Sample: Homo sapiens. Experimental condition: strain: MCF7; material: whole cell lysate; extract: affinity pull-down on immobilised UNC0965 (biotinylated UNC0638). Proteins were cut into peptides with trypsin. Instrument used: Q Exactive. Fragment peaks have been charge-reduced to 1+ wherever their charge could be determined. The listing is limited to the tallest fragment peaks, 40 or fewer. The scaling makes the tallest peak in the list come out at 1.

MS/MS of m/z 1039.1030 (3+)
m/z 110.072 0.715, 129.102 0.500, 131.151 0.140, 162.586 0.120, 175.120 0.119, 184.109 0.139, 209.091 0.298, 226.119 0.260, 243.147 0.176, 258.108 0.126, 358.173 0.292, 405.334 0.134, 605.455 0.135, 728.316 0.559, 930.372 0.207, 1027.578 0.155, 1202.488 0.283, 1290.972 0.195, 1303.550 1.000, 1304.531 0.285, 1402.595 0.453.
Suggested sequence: NKDQSEQETSDADQHVTSNASDSESSYR
Estimated probability: 0.90
Close rivals: nothing close
Modified residues: none; Calculated mass: 3114.2882 Da; Bond coverage: 8 of 27; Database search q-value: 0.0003; Taxon: Homo sapiens; Order taken from the database: N1-K2, Q4-H15, S18-A20, S21-D22, S23-Y27
Identified fragments:
| m/z | ion |
|---|---|
| 1303.55 | y12+ |
| 110.07 | H immonium |
| 728.32 | y6+ |
| 1402.60 | y13+ |
| 358.17 | b3+ |
| 1202.49 | y11+ |
| 226.12 | b2-NH3+ |
| 930.37 | y8+ |
| 243.15 | b2+ |
| 258.11 | int(EQ) |
| 175.12 | y1+ |